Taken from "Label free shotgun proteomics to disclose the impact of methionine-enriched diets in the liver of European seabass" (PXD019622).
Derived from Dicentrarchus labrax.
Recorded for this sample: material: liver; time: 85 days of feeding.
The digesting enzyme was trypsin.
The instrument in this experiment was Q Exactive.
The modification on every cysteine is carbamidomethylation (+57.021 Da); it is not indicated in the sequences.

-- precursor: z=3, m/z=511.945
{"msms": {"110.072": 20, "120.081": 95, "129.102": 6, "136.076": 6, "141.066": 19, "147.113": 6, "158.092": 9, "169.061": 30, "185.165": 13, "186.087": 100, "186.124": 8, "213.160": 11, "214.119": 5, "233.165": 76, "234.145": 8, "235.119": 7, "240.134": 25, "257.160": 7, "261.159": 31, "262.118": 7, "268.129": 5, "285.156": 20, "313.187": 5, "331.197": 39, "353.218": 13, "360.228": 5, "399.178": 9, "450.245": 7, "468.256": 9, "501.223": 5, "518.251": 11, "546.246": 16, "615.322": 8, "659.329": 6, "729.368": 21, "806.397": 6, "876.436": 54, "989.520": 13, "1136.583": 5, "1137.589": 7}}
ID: ANVLFIFNFHPSK (confidence 99%)
Modifications: none
Chemical formula: C75H108N18O17
Calculated monoisotopic mass: 1532.8140 Da
Backbone bonds with an ion: 11 of 12
Source protein: 1,4-alpha-glucan branching enzyme (gbe1b, A0A8C4IFP1)
Position in protein: 606-618
Species: Dicentrarchus labrax
Neutral mass: 1532.813 Da
Ions assigned: 110.072 immonium H; 120.081 immonium F; 129.102 y1-H2O; 147.113 y1; 158.092 a2; 169.061 b2-NH3; 185.165 int VL-CO; 186.087 b2; 186.124 int NV-CO; 213.160 int VL; 214.119 int NV; 233.165 int LF-CO; 234.145 y2; 235.119 int HP; 257.160 a3; 261.159 int LF; 262.118 int FN; 268.129 b3-NH3; 285.156 b3; 313.187 y3-H2O; 331.197 y3; 360.228 int VLF; 399.178 int NFH; 450.245 y4-H2O; 468.256 y4; 546.246 int FNFH; 615.322 y5; 729.368 y6; 876.436 y7; 989.520 y8; 1136.583 y9